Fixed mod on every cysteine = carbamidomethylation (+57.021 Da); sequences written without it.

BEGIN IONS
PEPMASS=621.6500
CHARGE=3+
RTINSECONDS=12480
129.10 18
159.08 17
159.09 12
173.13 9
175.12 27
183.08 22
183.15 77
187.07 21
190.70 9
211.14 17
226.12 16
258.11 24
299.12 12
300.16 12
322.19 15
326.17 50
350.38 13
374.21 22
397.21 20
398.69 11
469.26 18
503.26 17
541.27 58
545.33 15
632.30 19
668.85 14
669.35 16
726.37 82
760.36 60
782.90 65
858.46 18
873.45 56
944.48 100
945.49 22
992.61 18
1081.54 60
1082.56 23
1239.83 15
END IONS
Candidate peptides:
- (carb)-SAPLDAALHALQEEQAR 99%
Mods: carbamylation on the N-terminus
Calculated monoisotopic mass: 1861.9282 Da
Intensity explained: 77%
Bonds covered: 11 of 16
Protein's organism: Homo sapiens
Measured neutral mass: 1861.928 Da
Order taken from the database: S1-P3, A6-L8, Q15-A16
Matched peaks: y1 = 175.12, y3 = 374.21, y4 = 503.26, y5 = 632.30, y6 = 760.36, y7 = 873.45, y8 = 944.48, y9 = 1081.54, y9++ = 541.27, y12++ = 668.85, y13++ = 726.37, y14++ = 782.90, int DA-CO = 159.08, int PL-CO = 183.15, int DA = 187.07, int PL = 211.14, int QE = 258.11, int LDA = 300.16, int ALH = 322.19, int PLD = 326.17, int APLD = 397.21, y12++ isotope = 669.35

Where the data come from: The analysed material came from Homo sapiens. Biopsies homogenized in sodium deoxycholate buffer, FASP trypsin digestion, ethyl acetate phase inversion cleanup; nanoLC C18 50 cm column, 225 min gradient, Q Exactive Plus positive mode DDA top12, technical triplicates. Protease: trypsin. These are HCD spectra.